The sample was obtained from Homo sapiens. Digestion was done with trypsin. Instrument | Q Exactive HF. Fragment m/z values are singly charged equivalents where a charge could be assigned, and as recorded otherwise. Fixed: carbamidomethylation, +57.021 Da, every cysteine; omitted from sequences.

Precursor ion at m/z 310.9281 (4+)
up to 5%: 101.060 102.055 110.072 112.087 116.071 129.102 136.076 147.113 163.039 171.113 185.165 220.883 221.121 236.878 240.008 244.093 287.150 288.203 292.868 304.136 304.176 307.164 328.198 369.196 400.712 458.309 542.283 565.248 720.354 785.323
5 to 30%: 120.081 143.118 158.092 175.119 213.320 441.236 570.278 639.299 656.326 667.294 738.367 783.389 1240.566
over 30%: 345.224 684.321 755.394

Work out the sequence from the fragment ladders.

From precursor m/z 310.9281 and charge 4+, the neutral mass comes to 1239.683 Da.

Series: y; read from: C-terminus; start: water plus a proton (19.018):
y1 175.119: +156.101 = R
y2 288.203: +113.084 = L/I
y3 345.224: +57.021 = G
y4 458.309: +113.085 = L/I
Last y ion to MH+: 782.38 = an unassigned stretch

b series (read from the N-terminus; start 1.007, a proton):
b2 304.176: +303.169 = a gap consistent with F + R
b3 441.236: +137.060 = H
b4 570.278: +129.042 = E
b5 684.321: +114.043 = N
b6 783.389: +99.068 = V

The steps fix [gap 303.169]HENVLGLR, where a mass stands for residues that they leave open. L = Leu or Ile.

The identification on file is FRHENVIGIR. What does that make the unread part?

The gap of 303.169 is FR, calculated 303.170.
Total: 1239.684 Da calculated, 1239.683 Da from the precursor.

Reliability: 99%
Assignments: 102.055 is imm. E, 110.072 is imm. H, 112.087 is imm. R-17, 120.081 is imm. F, 143.118 is int. IG-28, 158.092 is y1-17, 171.113 is int. IG, 175.119 is y1, 221.121 is b3^2+, 244.093 is int. EN, 287.150 is b2-17, 288.203 is y2, 304.176 is b2, 328.198 is y3-17, 345.224 is y3, 441.236 is b3, 458.309 is y4, 542.283 is a4, 570.278 is b4, 656.326 is a5, 667.294 is b5-17, 684.321 is b5, 755.394 is a6, 783.389 is b6